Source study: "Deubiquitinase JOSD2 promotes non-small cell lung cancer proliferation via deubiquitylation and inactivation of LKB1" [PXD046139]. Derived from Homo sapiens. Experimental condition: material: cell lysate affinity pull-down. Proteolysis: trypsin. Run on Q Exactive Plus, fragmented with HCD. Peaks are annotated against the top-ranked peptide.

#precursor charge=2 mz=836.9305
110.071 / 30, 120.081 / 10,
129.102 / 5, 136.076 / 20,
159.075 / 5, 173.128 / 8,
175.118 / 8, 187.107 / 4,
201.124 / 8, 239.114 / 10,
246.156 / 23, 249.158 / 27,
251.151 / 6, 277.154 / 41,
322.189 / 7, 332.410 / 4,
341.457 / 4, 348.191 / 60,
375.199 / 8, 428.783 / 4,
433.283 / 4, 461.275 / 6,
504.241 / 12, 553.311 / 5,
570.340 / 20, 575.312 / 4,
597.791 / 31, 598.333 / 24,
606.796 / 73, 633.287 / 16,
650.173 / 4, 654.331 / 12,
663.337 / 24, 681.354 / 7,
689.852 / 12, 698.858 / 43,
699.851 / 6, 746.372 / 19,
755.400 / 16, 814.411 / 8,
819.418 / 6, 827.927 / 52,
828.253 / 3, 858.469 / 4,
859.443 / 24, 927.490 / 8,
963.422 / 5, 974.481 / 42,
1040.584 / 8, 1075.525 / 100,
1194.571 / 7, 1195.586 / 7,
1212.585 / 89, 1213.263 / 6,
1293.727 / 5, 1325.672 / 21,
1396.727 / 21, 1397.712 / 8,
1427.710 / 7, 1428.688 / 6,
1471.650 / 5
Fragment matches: {"1075.525": "y(9)", "1212.585": "y(10)", "606.796": "y(10) 2+", "348.191": "b(3)", "827.927": "prec-H2O 2+", "698.858": "y(12) 2+", "974.481": "y(8)", "277.154": "b(2)", "597.791": "y(10)-H2O 2+", "110.071": "H immonium", "249.158": "a(2)", "859.443": "y(7)", "598.333": "b(5)", "663.337": "y(11) 2+", "246.156": "y(2)", "1325.672": "y(11)", "136.076": "Y immonium", "570.340": "a(5)", "746.372": "y(6)", "633.287": "y(5)", "755.400": "y(13) 2+", "689.852": "y(12)-H2O 2+", "504.241": "y(4)", "654.331": "y(11)-H2O 2+", "239.114": "internal HT", "927.490": "b(8)", "375.199": "y(3)", "814.411": "b(7)", "1040.584": "b(9)", "175.118": "y(1)", "1427.710": "b(12)", "322.189": "internal ALH", "1194.571": "y(10)-H2O", "251.151": "internal LH", "461.275": "b(4)", "433.283": "a(4)"}
Interpretation: YLALHTDLLEEEAR [0.99]
Mods: none
Molecular formula: C74H117N19O25
Calculated monoisotopic mass: 1671.8468 Da
Precursor mass error: -0.2 ppm
Matched intensity: 86%
Bonds covered: 13 of 13
Protein match: Splicing factor, suppressor of white-apricot homolog (SFSWAP, Q12872)
Residues: 115-128
Species: Homo sapiens
Measured neutral mass: 1671.846 Da